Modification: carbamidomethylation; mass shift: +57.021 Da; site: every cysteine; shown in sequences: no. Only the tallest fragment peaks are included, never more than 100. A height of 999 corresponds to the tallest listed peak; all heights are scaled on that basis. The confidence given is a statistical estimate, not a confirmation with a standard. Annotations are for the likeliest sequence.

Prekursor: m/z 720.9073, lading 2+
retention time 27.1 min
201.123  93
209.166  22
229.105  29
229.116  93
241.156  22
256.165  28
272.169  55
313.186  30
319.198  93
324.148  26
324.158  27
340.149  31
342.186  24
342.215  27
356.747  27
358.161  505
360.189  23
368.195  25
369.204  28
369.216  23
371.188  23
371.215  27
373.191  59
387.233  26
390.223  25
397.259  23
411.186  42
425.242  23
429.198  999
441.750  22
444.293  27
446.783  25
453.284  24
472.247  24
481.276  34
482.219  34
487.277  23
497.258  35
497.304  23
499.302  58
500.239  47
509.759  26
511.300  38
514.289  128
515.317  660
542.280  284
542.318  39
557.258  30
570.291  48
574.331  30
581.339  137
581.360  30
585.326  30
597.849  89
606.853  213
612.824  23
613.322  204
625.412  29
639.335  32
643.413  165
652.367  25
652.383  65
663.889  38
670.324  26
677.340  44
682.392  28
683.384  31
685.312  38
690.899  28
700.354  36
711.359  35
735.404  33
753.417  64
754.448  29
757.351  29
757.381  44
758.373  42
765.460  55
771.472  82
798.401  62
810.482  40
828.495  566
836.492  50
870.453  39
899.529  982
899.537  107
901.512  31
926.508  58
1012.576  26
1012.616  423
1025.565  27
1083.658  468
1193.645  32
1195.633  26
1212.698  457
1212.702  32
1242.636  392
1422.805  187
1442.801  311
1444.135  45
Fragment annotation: y3 = 319.198, y5 = 515.317, y6 = 643.413, y7 = 771.472, y8 = 828.495, y9 = 899.529, y10 = 1012.616, y11 = 1083.658, y12 = 1212.698, y12^2+ = 606.853, b2 = 229.116, b3 = 358.161, b4 = 429.198, b5 = 542.280, b6 = 613.322, b8 = 798.401, b9 = 926.508, b12 = 1193.645, y5-H2O = 497.304, y6-H2O = 625.412, y7-NH3 = 754.448, y8-H2O = 810.482, y9-NH3^2+ = 441.750, y12-H2O^2+ = 597.849, b3-H2O = 340.149, b4-H2O = 411.186, b13-NH3^2+ = 639.335, a2 = 201.123, a5 = 514.289, a6 = 585.326, int(AIA) = 256.165, int(AIAG) = 313.186, int(PVAT) = 369.216, int(QKPV) = 453.284
Match: DLQ[+0.9840]AIAGQKPVATK, 0.99
Formula: C63H109N17O21
Error: +1.1 ppm
Cleavages seen: 10 of 13
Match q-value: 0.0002
Protein's organism: Caulobacter vibrioides

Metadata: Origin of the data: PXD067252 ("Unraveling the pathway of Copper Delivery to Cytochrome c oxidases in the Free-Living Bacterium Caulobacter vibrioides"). This sample is of Caulobacter vibrioides NA1000 origin. Sample conditions: strain: NA1000; material: whole cells. Enzyme: trypsin. MS/MS acquired on timsTOF Pro.